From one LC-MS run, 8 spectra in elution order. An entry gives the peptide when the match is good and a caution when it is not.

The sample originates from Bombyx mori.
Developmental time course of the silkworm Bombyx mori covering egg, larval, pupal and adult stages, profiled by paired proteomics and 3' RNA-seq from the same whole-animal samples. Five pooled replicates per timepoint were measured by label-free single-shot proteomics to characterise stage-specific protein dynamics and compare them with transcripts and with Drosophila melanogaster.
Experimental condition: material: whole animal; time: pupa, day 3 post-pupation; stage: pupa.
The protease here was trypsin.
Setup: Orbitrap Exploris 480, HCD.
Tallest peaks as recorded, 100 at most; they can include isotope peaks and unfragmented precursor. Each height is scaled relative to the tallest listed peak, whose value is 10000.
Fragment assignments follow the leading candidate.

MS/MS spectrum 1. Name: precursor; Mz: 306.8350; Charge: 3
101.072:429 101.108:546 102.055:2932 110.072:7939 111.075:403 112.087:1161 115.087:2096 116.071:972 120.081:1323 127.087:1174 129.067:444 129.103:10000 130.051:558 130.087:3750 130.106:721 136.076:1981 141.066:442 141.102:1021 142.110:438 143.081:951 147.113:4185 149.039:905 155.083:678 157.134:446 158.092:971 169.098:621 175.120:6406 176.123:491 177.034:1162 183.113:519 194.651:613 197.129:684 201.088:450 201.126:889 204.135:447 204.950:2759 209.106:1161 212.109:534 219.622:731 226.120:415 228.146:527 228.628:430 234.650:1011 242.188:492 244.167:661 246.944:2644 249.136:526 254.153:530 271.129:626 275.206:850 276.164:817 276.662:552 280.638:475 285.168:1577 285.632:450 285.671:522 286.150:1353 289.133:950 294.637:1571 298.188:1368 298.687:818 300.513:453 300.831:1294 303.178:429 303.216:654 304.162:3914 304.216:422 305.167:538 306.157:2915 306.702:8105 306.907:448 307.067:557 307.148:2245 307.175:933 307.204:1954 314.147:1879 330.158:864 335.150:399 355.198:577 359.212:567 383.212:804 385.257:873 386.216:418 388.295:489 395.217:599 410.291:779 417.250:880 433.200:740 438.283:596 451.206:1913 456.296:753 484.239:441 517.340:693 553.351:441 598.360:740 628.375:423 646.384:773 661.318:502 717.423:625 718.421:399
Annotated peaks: y1 at 147.113, y4++ at 234.650, y5++ at 303.178, b2 at 314.147, b3 at 451.206, b4++ at 294.637, b5++ at 330.158, y1-H2O at 129.103, y1-NH3 at 130.087, y2-H2O at 242.188, b3-H2O at 433.200, b4-H2O++ at 285.632, a2 at 286.150, parent-H2O+++ at 300.831, imm K at 101.108, imm H at 110.072, imm R-NH3 at 112.087, imm H isotope at 111.075, y1-H2O isotope at 130.106
Suggested sequence: (ac)-RDHHALK, 50%; or anything else, 50%
Observed mass: 917.483 Da

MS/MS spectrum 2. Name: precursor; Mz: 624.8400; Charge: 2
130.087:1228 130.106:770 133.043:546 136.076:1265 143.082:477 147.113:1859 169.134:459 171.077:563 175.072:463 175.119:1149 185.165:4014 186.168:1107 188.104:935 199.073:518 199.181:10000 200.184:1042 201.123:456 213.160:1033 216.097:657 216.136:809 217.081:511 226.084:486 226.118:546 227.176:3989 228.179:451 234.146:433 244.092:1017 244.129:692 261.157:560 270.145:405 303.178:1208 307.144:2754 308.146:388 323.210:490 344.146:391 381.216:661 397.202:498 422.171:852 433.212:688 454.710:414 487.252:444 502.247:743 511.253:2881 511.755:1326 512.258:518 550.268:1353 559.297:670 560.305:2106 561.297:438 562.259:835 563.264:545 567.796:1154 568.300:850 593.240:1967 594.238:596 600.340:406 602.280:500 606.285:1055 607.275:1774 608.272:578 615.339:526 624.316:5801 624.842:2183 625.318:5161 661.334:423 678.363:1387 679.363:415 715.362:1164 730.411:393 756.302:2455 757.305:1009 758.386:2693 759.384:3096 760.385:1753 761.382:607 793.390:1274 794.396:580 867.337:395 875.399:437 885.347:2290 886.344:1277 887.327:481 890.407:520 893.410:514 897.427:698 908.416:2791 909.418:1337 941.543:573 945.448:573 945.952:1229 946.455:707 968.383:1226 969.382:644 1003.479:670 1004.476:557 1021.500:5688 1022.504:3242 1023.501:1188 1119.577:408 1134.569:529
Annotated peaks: y1 at 147.113, y2 at 307.144, y3 at 422.171, y4 at 550.268, y5 at 678.363, y6 at 793.390, y6++ at 397.202, y7 at 908.416, y7++ at 454.710, y8 at 1021.500, y8++ at 511.253, y9++ at 567.796, b2 at 227.176, y1-NH3 at 130.087, y5-NH3 at 661.334, y7-H2O at 890.407, y8-H2O++ at 502.247, a2 at 199.181, parent-H2O++ at 615.339, internal DK-CO at 216.136, internal DK at 244.129, internal LDD at 344.146, internal DDKK at 487.252, imm C(cam) at 133.043, a2 isotope at 200.184, b2 isotope at 228.179, y2 isotope at 308.146, y8++ isotope at 511.755, y8++ 2nd isotope at 512.258, y9++ isotope at 568.300, y5 isotope at 679.363, y6 isotope at 794.396, y7 isotope at 909.418, y8 isotope at 1022.504, y8 2nd isotope at 1023.501
Suggested sequence: LILDDKKDC(cam)K as its M+1 isotope, 99%
Modified residues: carbamidomethylation on C9
Formula: C53H94N14O18S
Intensity explained: 43%
Cleavages seen: 9 of 9
Observed mass: 1247.665 Da (M+1 peak)
Order not shown by the fragments: none

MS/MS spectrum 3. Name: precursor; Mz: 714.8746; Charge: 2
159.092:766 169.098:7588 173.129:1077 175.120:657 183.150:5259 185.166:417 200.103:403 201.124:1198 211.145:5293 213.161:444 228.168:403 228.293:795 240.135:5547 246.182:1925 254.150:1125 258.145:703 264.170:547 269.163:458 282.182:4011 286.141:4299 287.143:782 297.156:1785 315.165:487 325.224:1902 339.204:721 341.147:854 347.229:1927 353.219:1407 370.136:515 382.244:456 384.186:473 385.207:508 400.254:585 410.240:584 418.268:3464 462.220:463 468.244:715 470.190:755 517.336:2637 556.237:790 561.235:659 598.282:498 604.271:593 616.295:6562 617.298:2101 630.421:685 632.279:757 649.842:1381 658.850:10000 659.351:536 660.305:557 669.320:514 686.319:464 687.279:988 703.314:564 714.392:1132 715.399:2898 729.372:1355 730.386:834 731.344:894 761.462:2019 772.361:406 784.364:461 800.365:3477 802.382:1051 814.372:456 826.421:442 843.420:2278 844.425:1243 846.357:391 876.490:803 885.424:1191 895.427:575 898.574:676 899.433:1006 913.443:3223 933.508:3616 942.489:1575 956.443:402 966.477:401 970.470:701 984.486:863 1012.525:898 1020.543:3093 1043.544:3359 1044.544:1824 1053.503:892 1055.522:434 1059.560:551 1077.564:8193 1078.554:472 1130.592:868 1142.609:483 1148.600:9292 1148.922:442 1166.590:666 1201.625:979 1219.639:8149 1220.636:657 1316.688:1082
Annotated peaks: y4 at 462.220, y6 at 616.295, y7 at 729.372, y8 at 843.420, y9 at 942.489, y10 at 1043.544, y11 at 1142.609, b3 at 286.141, b4 at 385.207, y6-H2O at 598.282, b5-H2O at 468.244, a3 at 258.145, b3 isotope at 287.143, y6 isotope at 617.298, y8 isotope at 844.425, y10 isotope at 1044.544
Suggested sequence: GDLVTVNLPGGEEK as its M+1 isotope, 90%
Modified residues: none
Formula: C61H102N16O23
Intensity explained: 17%
Cleavages seen: 7 of 13
Observed mass: 1427.735 Da (M+1 peak)
Order not shown by the fragments: G1-L3, P9-G10, G11-K14

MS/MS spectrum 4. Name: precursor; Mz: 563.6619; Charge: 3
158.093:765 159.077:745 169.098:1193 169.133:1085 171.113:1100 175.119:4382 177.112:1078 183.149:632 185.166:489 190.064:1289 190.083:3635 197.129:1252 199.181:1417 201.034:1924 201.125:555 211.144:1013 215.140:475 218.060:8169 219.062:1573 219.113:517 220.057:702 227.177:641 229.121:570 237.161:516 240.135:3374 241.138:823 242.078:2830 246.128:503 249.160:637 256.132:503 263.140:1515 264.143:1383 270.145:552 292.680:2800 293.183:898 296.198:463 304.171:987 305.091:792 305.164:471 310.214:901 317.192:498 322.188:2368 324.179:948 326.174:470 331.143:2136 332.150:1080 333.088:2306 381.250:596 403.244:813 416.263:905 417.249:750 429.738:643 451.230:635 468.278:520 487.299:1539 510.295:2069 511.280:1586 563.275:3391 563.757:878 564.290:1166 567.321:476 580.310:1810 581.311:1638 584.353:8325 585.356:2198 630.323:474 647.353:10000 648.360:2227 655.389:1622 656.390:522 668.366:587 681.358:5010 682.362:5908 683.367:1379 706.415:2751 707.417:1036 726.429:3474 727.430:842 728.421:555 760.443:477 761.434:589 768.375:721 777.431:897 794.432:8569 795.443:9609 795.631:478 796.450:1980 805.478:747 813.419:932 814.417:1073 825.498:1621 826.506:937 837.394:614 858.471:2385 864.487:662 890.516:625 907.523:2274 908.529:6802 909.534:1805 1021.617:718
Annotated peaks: y1 at 175.119, y3 at 317.192, y4 at 416.263, y5 at 487.299, y6 at 584.353, y6++ at 292.680, y7 at 655.389, y8 at 726.429, y9 at 825.498, y11 at 1021.617, b2 at 159.077, b3 at 256.132, b5 at 468.278, b7 at 668.366, b9 at 864.487, y1-NH3 at 158.093, y6-NH3 at 567.321, internal AAP at 240.135, internal PVV at 296.198, internal PLV at 310.214, internal EPV at 326.174, internal APLV at 381.250, internal PLVAE at 510.295, internal AAP isotope at 241.138, y6++ isotope at 293.183, y6 isotope at 585.356, y7 isotope at 656.390, y8 isotope at 727.430, y9 isotope at 826.506
Suggested sequence: SAPLVAEPVVAAPAVAAR, 99%
Modified residues: none
Formula: C76H129N21O22
Precursor mass error: +1.0 ppm
Intensity explained: 25%
Cleavages seen: 12 of 17
Protein match: Putative cuticle protein (BmorCPR70, C0H6R2)
Observed mass: 1687.964 Da
Order not shown by the fragments: S1-A2, L4-V5, A6-E7, P8-V9

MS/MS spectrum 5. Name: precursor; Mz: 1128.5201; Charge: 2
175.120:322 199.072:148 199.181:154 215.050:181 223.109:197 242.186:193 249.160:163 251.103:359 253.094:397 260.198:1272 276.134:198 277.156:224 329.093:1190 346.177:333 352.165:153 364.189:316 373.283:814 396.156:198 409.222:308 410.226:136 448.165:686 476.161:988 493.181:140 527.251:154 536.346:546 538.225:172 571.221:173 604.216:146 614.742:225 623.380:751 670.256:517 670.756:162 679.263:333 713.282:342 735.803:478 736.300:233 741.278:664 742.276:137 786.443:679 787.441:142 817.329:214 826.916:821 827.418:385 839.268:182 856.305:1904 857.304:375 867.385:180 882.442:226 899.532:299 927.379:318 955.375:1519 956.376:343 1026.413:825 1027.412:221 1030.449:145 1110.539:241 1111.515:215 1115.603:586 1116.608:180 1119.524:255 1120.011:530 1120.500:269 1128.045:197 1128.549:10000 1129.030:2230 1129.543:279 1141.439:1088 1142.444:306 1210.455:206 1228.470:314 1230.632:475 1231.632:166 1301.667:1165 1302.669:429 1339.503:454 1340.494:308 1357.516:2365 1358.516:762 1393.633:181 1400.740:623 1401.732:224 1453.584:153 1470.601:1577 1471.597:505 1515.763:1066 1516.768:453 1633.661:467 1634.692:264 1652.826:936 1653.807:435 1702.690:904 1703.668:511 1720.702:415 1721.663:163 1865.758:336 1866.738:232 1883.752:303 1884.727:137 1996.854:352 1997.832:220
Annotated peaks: y2 at 260.198, y3 at 373.283, y4 at 536.346, y5 at 623.380, y6 at 786.443, y7 at 899.532, y9 at 1115.603, y10 at 1230.632, y11 at 1301.667, y12 at 1400.740, y13 at 1515.763, y14 at 1652.826, y14++ at 826.916, b2 at 215.050, b3 at 329.093, b4 at 476.161, b5 at 604.216, b6 at 741.278, b7 at 856.305, b8 at 955.375, b9 at 1026.413, b10 at 1141.439, b10++ at 571.221, b11 at 1228.470, b11++ at 614.742, b12 at 1357.516, b12++ at 679.263, b13 at 1470.601, b13++ at 735.803, b14 at 1633.661, b14++ at 817.329, b15 at 1720.702, b16 at 1883.752, b17 at 1996.854, y2-H2O at 242.186, y15-NH3++ at 882.442, b11-H2O at 1210.455, b12-H2O at 1339.503, b12-H2O++ at 670.256, b13-NH3 at 1453.584, b15-H2O at 1702.690, b15-NH3 at 1703.668, b16-H2O at 1865.758, b16-NH3 at 1866.738, a4 at 448.165, a6 at 713.282, a8 at 927.379, parent-H2O++ at 1119.524, parent-NH3++ at 1120.011, internal YS-CO at 223.109, internal IY-CO at 249.160, internal YS at 251.103, internal HD at 253.094, internal FQ at 276.134, internal IY at 277.156, internal IYS-H2O at 346.177, internal HDV at 352.165, internal IYS at 364.189, internal IYSY at 527.251, b12-H2O++ isotope at 670.756, b13++ isotope at 736.300, b6 isotope at 742.276, y6 isotope at 787.441, y14++ isotope at 827.418, b7 isotope at 857.304, b8 isotope at 956.376, b9 isotope at 1027.412, y9 isotope at 1116.608, b10 isotope at 1142.444, y10 isotope at 1231.632, y11 isotope at 1302.669, b12 isotope at 1358.516, y12 isotope at 1401.732, b13 isotope at 1471.597, y13 isotope at 1516.768
Suggested sequence: C(pyrocam)ANFQHDVADSEIYSYLLK, 75%; or anything else, 25%
Observed mass: 2255.026 Da

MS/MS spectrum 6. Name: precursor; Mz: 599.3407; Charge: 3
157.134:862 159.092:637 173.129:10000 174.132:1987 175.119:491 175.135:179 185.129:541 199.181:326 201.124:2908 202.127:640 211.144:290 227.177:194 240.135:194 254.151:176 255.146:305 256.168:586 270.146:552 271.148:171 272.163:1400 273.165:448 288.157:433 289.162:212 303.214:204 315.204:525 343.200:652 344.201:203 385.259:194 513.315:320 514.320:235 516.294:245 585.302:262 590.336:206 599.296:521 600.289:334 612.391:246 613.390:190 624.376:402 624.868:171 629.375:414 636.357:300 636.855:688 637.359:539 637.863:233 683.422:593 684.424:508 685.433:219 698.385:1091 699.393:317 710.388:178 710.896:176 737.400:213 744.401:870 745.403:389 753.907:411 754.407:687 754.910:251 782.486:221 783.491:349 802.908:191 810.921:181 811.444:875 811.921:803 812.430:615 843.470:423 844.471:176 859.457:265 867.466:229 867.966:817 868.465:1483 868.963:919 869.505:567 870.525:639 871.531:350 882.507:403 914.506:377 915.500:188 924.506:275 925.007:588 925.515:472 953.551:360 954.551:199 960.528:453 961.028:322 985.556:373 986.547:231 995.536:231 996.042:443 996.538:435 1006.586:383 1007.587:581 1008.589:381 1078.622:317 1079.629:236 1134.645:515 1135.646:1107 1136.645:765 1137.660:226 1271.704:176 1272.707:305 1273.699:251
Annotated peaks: y1 at 175.119, y4 at 516.294, y5 at 629.375, y6 at 744.401, y7 at 843.470, y8 at 914.506, y9 at 985.556, b5 at 585.302, b6 at 698.385, b8 at 882.507, b9 at 953.551, b15++ at 811.444, b6 isotope at 699.393, y6 isotope at 745.403, y7 isotope at 844.471, b9 isotope at 954.551
Suggested sequence: (ac)-TRDGLLIAAVDLNLNR, 35%; or anything else, 65%
Observed mass: 1795.000 Da

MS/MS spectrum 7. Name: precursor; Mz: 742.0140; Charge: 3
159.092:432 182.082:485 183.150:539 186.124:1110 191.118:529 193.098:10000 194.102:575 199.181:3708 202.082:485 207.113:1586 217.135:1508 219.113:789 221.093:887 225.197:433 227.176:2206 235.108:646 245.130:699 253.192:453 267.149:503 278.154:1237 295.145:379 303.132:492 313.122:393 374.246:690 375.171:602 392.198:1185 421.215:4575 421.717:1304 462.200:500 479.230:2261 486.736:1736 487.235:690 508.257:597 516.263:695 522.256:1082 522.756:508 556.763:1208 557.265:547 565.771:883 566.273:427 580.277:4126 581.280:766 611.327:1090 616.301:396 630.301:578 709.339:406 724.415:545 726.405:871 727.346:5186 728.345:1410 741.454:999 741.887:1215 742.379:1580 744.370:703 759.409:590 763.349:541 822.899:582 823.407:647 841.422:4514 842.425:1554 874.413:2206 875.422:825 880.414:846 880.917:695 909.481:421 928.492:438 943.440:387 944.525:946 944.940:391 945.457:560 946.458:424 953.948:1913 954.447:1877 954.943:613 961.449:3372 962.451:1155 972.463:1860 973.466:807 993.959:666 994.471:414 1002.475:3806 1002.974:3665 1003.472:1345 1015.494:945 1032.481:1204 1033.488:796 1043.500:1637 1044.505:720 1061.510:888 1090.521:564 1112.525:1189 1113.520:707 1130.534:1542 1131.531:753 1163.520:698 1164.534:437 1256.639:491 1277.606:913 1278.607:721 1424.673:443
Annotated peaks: y2 at 278.154, y3 at 392.198, y4 at 479.230, y5 at 580.277, y6 at 727.346, y7 at 874.413, y8 at 961.449, y9 at 1032.481, y10 at 1163.520, y14++ at 822.899, y15++ at 880.414, y16++ at 953.948, y17++ at 1002.475, b2 at 221.093, b9 at 1061.510, y3-NH3 at 375.171, y4-NH3 at 462.200, y6-H2O at 709.339, y8-H2O at 943.440, y16-H2O++ at 944.940, y17-NH3++ at 993.959, b9-H2O at 1043.500, b9-H2O++ at 522.256, a2 at 193.098, internal SN at 202.082, internal SF-CO at 207.113, internal PF-CO at 217.135, internal SF at 235.108, internal PF at 245.130, internal FF-CO at 267.149, internal FF at 295.145, internal TSN at 303.132, a2 isotope at 194.102, b9-H2O++ isotope at 522.756, y5 isotope at 581.280, y6 isotope at 728.345, y14++ isotope at 823.407, y7 isotope at 875.422, y15++ isotope at 880.917, y16++ isotope at 954.447, y16++ 2nd isotope at 954.943, y8 isotope at 962.451, y17++ isotope at 1002.974, y17++ 2nd isotope at 1003.472, y9 isotope at 1033.488, b9-H2O isotope at 1044.505, y10 isotope at 1164.534
Suggested sequence: GYPFDRPIDMASFFTSNMK, 99%
Modified residues: none
Formula: C101H146N24O29S2
Precursor mass error: +3.3 ppm
Intensity explained: 56%
Cleavages seen: 13 of 18
Observed mass: 2223.020 Da
Order not shown by the fragments: G1-Y2, R6-D9, M18-K19

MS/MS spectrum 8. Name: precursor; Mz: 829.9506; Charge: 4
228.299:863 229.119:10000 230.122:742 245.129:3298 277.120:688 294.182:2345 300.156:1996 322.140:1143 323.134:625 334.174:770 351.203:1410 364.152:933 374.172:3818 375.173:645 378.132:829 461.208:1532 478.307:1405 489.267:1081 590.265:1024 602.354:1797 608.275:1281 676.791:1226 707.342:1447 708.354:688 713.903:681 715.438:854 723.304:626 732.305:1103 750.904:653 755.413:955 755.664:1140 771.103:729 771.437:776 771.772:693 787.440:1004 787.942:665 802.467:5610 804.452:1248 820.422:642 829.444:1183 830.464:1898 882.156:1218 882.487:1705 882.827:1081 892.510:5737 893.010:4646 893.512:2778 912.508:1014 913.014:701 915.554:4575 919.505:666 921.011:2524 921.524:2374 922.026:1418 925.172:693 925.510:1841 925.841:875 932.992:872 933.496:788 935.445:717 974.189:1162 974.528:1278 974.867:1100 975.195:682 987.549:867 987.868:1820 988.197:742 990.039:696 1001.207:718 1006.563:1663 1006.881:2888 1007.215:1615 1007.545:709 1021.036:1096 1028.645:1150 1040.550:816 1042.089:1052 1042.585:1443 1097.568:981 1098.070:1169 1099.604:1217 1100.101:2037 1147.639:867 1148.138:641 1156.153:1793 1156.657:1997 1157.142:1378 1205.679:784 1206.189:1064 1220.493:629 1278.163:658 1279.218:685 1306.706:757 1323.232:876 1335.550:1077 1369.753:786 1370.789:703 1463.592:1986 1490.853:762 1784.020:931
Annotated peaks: y2 at 294.182, y4 at 478.307, y14++ at 787.440, y16 at 1784.020, y16++ at 892.510, y18++ at 1042.089, y19++ at 1099.604, y20++ at 1156.153, y20+++ at 771.103, y21++ at 1205.679, y22++ at 1279.218, y23+++ at 882.156, y24+++ at 925.172, y25+++ at 974.189, b2 at 229.119, b3 at 300.156, y20-NH3++ at 1147.639, internal SFV at 334.174, internal FES at 364.152, internal PFE at 374.172, internal PFES at 461.208, internal PFESF at 608.275, internal PFESFV at 707.342, b2 isotope at 230.122, internal PFE isotope at 375.173, y20+++ isotope at 771.437, y20+++ 2nd isotope at 771.772, y14++ isotope at 787.942, y23+++ isotope at 882.487, y23+++ 2nd isotope at 882.827, y16++ isotope at 893.010, y16++ 2nd isotope at 893.512, y24+++ isotope at 925.510, y24+++ 2nd isotope at 925.841, y25+++ isotope at 974.528, y25+++ 2nd isotope at 974.867, y25+++ 3rd isotope at 975.195, y18++ isotope at 1042.585, y19++ isotope at 1100.101, y20-NH3++ isotope at 1148.138, y20++ isotope at 1156.657, y21++ isotope at 1206.189
Suggested sequence: DLAPFESFVLDNK(cam)PLGFPLDRPVVDALFK, 70%; or anything else, 30%
Observed mass: 3315.773 Da